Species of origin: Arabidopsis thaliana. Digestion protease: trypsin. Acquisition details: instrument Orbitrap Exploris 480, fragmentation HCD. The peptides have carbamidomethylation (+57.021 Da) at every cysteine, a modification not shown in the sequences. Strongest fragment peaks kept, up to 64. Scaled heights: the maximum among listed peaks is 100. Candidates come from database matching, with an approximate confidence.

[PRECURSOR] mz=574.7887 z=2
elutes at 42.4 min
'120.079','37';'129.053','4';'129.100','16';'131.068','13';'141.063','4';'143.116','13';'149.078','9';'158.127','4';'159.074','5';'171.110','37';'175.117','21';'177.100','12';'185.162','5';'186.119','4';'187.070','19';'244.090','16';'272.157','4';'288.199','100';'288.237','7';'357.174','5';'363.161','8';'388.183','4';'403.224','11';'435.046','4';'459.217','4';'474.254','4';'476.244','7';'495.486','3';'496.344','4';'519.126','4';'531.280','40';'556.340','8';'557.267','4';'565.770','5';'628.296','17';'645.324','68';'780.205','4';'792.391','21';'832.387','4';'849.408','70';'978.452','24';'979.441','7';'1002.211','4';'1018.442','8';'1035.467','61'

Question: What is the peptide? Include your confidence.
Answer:
1. LGEGFNGADLR - 99%

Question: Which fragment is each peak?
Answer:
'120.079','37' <imm F>;'129.053','4' <none>;'129.100','16' <none>;'131.068','13' <none>;'141.063','4' <none>;'143.116','13' <a_2>;'149.078','9' <none>;'158.127','4' <none>;'159.074','5' <internal-GE-CO>;'171.110','37' <b_2>;'175.117','21' <y_1>;'177.100','12' <none>;'185.162','5' <none>;'186.119','4' <none>;'187.070','19' <internal-GE>;'244.090','16' <internal-GEG>;'272.157','4' <a_3>;'288.199','100' <y_2>;'288.237','7' <none>;'357.174','5' <b_4>;'363.161','8' <none>;'388.183','4' <y_7-NH3²⁺>;'403.224','11' <y_3>;'435.046','4' <none>;'459.217','4' <none>;'474.254','4' <y_4>;'476.244','7' <none>;'495.486','3' <none>;'496.344','4' <none>;'519.126','4' <none>;'531.280','40' <y_5>;'556.340','8' <none>;'557.267','4' <none>;'565.770','5' <parent-H2O²⁺>;'628.296','17' <y_6-NH3>;'645.324','68' <y_6>;'780.205','4' <none>;'792.391','21' <y_7>;'832.387','4' <y_8-NH3>;'849.408','70' <y_8>;'978.452','24' <y_9>;'979.441','7' <none>;'1002.211','4' <none>;'1018.442','8' <y_10-NH3>;'1035.467','61' <y_10>